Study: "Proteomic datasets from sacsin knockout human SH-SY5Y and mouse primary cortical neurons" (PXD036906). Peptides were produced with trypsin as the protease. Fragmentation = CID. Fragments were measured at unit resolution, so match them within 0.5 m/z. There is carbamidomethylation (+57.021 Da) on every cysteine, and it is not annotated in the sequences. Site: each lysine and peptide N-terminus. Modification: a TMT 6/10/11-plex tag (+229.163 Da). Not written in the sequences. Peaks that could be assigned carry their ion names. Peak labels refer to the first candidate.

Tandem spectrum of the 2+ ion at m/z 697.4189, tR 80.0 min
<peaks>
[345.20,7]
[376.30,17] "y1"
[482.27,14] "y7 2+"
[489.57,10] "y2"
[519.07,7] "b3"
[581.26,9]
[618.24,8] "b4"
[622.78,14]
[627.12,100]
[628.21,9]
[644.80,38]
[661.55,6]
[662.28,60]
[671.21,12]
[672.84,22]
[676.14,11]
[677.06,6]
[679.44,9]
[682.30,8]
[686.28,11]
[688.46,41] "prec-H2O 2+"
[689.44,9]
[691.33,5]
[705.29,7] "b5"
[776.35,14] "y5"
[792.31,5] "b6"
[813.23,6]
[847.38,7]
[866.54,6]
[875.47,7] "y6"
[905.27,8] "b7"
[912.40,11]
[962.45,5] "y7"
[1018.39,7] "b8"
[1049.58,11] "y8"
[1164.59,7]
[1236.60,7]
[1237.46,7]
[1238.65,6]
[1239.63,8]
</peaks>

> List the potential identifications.
DSSVSSLLK (very high)

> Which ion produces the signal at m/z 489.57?
Assignment for m/z 489.57: y2, i.e. the last 2 residues (LK), charge 1+.